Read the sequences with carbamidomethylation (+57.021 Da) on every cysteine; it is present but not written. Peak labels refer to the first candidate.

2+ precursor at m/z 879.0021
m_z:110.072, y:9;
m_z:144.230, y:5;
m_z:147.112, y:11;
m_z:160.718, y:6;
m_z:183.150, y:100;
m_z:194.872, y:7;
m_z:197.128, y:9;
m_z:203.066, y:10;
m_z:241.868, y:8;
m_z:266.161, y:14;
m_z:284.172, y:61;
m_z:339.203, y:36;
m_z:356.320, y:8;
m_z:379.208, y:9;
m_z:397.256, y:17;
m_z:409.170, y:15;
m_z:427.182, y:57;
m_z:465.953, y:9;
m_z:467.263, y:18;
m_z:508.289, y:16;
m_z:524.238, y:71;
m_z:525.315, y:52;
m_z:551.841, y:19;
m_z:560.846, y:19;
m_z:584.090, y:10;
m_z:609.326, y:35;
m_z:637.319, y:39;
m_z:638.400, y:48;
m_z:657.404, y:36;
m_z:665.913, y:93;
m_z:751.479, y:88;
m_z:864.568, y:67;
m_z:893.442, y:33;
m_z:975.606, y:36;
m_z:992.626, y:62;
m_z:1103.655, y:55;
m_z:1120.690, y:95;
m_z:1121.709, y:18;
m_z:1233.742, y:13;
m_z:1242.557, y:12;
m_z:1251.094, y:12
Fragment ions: 147.112: y1 +K, 284.172: y2 +H, 397.256: y3 +L, 525.315: y4 +Q, 638.400: y5 +I, 751.479: y6 +L, 864.568: y7 +I, 992.626: y8 +Q, 1120.690: y9 +Q, 560.846: y9^2, 665.913: y11^2 +PI, 427.182: b4, 524.238: b5 +P, 637.319: b6 +I, 893.442: b8 +QQ, 266.161: y2-H2O, 508.289: y4-NH3, 975.606: y8-NH3, 1103.655: y9-NH3, 657.404: y11-NH3^2, 409.170: b4-H2O, 197.128: a2, 609.326: a6, 203.066: internal-SD, 339.203: internal-PIQ, 379.208: internal-QLH, 467.263: internal-PIQQ, 110.072: immonium H
Interpretation: [-17.0265]-QISDPIQQILIQLHK
Assignment confidence: secure, 99%
Mods: cyclisation to pyroglutamate on the N-terminus; Chemical formula: C80H133N21O23; Monoisotopic mass: 1755.9883 Da; Share of listed intensity explained: 83%; Source protein: Serine/threonine-protein kinase Nek10 (NEK10, Q6ZWH5); Location: 1027-1041; Protein's organism: Homo sapiens; Measured neutral mass: 1755.990 Da

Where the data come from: Source organism: Homo sapiens. enzyme=trypsin. The method of fragmentation was HCD.